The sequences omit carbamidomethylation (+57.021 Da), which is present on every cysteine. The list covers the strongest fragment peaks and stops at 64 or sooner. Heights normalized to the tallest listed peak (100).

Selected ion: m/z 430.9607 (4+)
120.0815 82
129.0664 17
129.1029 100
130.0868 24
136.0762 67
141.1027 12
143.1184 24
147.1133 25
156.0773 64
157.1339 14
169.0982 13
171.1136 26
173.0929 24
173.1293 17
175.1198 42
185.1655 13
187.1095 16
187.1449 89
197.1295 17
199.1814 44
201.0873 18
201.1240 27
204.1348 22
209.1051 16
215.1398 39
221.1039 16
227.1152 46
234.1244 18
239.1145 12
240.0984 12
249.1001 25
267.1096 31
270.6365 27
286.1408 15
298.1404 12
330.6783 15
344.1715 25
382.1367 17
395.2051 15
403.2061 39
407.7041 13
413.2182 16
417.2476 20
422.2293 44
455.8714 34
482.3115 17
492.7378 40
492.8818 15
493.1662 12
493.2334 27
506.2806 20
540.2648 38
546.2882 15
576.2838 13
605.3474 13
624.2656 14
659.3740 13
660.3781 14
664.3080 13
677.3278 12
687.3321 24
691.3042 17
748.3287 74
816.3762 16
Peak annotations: y1 +R 175.12 | y3 +NN 403.21 | y4 +H 540.26 | y4++ 270.64 | y5 +F 687.33 | y5++ 344.17 | y6 +E 816.38 | y8++ +PA 492.74 | y11+++ +HED 455.87 | a2 199.18 | int(PAE) 298.14 | int(HED) 382.14 | immonium F 120.08
Assignment: LLEHEDPAEFHNNR
Chance of being right: 0.99
PTMs: none; Molecular formula: C74H109N23O25; Monoisotopic mass: 1719.7965 Da; Precursor mass error: +10.0 ppm; Share of listed intensity explained: 26%; Cleavages seen: 7 of 13; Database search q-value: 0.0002; Protein: Uncharacterized protein (NEMVEDRAFT_v1g213049, A7SJ27); Taxon: Nematostella vectensis; Observed mass: 1719.814 Da

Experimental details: Taxon: Nematostella vectensis. Conditions of this sample: material: whole polyps (3 females pooled); strain: North Carolina population; treatment: control (20 °C, normal conditions). Proteolysis was carried out with trypsin. Peptides were fragmented with HCD and the spectra were recorded on Q Exactive.